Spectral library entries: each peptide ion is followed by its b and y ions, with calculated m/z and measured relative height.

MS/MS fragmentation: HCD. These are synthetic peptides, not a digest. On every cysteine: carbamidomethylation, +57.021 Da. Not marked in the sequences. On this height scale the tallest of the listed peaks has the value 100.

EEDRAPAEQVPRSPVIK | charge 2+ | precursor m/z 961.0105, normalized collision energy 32
260.197 <15> (y2)
530.221 <19> (b4)
601.258 <15> (b5)
689.839 <38> (b12++)
774.454 <100> (y14++)
796.504 <23> (y7)
831.968 <80> (y15++)
887.958 <47> (b16++)
896.489 <29> (y16++)
898.390 <26> (b8)
1023.631 <25> (y9)
1125.517 <20> (b10)
1320.763 <36> (y12)
1391.801 <20> (y13)

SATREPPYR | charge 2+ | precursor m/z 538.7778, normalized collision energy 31
159.076 <10> (b2)
175.119 <40> (y1)
260.124 <2> (b3)
321.664 <4> (b6++)
338.182 <2> (y2)
370.190 <9> (b7++)
409.219 <1> (y6++)
416.225 <14> (b4)
435.235 <4> (y3)
451.722 <4> (b8++)
459.743 <5> (y7++)
532.288 <100> (y4)
545.268 <56> (b5)
642.321 <11> (b6)
661.330 <16> (y5)
902.437 <41> (b8)

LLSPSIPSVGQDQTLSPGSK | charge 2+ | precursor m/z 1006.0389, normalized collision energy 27
147.113 <2> (y1)
227.175 <4> (b2)
314.207 <4> (b3)
388.219 <17> (y4)
411.260 <2> (b4)
475.251 <9> (y5)
498.292 <7> (b5)
588.335 <2> (y6)
611.376 <15> (b6)
700.854 <25> (y14++)
757.396 <3> (y15++)
849.439 <31> (y17++)
892.955 <12> (y18++)
932.468 <2> (y9)
1117.548 <15> (y11)
1216.617 <4> (y12)
1303.649 <3> (y13)
1400.702 <100> (y14)
1513.786 <3> (y15)
1600.818 <3> (y16)
1697.870 <2> (y17)

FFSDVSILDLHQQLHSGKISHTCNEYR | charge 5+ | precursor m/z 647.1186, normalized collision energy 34
175.119 <37> (y1)
295.144 <77> (b2)
338.182 <100> (y2)
371.153 <80> (y5++)
382.176 <9> (b3)
421.677 <6> (y6++)
467.225 <6> (y3)
490.206 <17> (y7++)
497.203 <9> (b4)
530.248 <5> (y13+++)
533.722 <19> (y8++)
567.942 <2> (y14+++)
581.268 <18> (y4)
590.264 <10> (y9++)
594.305 <5> (b15+++)
596.271 <2> (b5)
623.316 <5> (b16+++)
653.315 <6> (y16+++)
654.312 <8> (y10++)
682.822 <18> (y11++)
699.001 <45> (y17+++)
726.338 <41> (y12++)
736.696 <38> (y18+++)
741.298 <28> (y5)
775.038 <42> (y19+++)
794.868 <35> (y13++)
812.733 <71> (y20+++)
842.346 <48> (y6)
850.427 <23> (y21+++)
851.410 <29> (y14++)
879.438 <58> (y22+++)
912.461 <8> (y23+++)
915.439 <21> (y15++)
1047.998 <28> (y17++)
1066.437 <50> (y8)
1104.540 <10> (y18++)
1162.053 <12> (y19++)
1179.521 <20> (y9)
1218.595 <12> (y20++)
1307.616 <5> (y10)
1364.638 <11> (y11)
1451.670 <9> (y12)
1588.729 <3> (y13)

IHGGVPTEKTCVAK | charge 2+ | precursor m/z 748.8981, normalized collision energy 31
147.113 <4> (y1)
218.150 <7> (y2)
251.150 <72> (b2)
308.172 <12> (b3)
317.218 <3> (y3)
365.193 <16> (b4)
464.262 <67> (b5)
477.249 <5> (y4)
517.271 <5> (y9++)
578.297 <8> (y5)
623.827 <12> (y12++)
640.327 <4> (b12++)
662.362 <3> (b7)
675.845 <4> (b13++)
692.356 <61> (y13++)
706.392 <5> (y6)
835.434 <3> (y7)
936.482 <5> (y8)
1033.535 <100> (y9)
1132.603 <4> (y10)
1180.578 <1> (b11)
1189.625 <11> (y11)
1246.646 <68> (y12)
1279.646 <3> (b12)
1350.683 <2> (b13)

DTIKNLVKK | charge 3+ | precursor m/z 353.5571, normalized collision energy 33
147.113 <83> (y1)
217.082 <37> (b2)
244.184 <7> (y4++)
275.208 <100> (y2)
330.166 <6> (b3)
365.253 <40> (y6++)
374.276 <52> (y3)
421.795 <16> (y7++)
458.261 <6> (b4)
487.360 <24> (y4)
572.304 <22> (b5)
601.403 <78> (y5)
729.498 <58> (y6)

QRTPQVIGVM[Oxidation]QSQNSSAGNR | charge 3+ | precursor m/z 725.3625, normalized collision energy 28
175.119 <20> (y1)
285.167 <5> (b2)
306.167 <25> (b5++)
346.183 <22> (y3)
355.701 <32> (b6++)
386.215 <15> (b3)
412.243 <6> (b7++)
417.220 <27> (y4)
440.754 <43> (b8++)
490.288 <24> (b9++)
504.252 <17> (y5)
563.805 <20> (b10++)
591.284 <40> (y6)
598.260 <28> (y11++)
611.326 <37> (b5)
627.835 <5> (b11++)
647.794 <9> (y12++)
671.351 <20> (b12++)
676.305 <20> (y13++)
705.327 <65> (y7)
710.394 <100> (b6)
732.847 <22> (y14++)
735.380 <9> (b13++)
823.478 <87> (b7)
833.386 <39> (y8)
880.500 <41> (b8)
920.418 <64> (y9)
979.568 <49> (b9)
1048.477 <54> (y10)
1126.604 <16> (b10)
1195.512 <25> (y11)
1351.602 <23> (y13)

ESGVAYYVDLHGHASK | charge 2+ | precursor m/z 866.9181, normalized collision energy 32
147.113 <15> (y1)
217.082 <6> (b2)
234.145 <15> (y2)
274.103 <36> (b3)
305.182 <17> (y3)
373.172 <18> (b4)
442.241 <18> (y4)
444.209 <18> (b5)
499.262 <53> (y5)
563.786 <8> (y10++)
607.272 <8> (b6)
636.321 <47> (y6)
645.317 <18> (y11++)
680.836 <15> (y12++)
730.370 <9> (y13++)
749.405 <42> (y7)
758.881 <7> (y14++)
770.336 <4> (b7)
864.432 <54> (y8)
963.501 <62> (y9)
1126.564 <100> (y10)
1289.627 <82> (y11)
1360.664 <74> (y12)
1516.754 <5> (y14)

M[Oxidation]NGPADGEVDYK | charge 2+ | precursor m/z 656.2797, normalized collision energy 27
147.113 <23> (y1)
262.086 <100> (b2)
310.176 <81> (y2)
319.107 <43> (b3)
416.160 <1> (b4)
425.203 <37> (y3)
487.197 <8> (b5)
497.230 <24> (y9++)
524.271 <24> (y4)
525.741 <15> (y10++)
582.762 <3> (y11++)
602.224 <11> (b6)
653.314 <8> (y5)
710.336 <67> (y6)
788.288 <4> (b8)
825.362 <51> (y7)
887.356 <4> (b9)
896.400 <14> (y8)
993.452 <81> (y9)
1002.383 <11> (b10)
1050.474 <72> (y10)
1164.517 <11> (y11)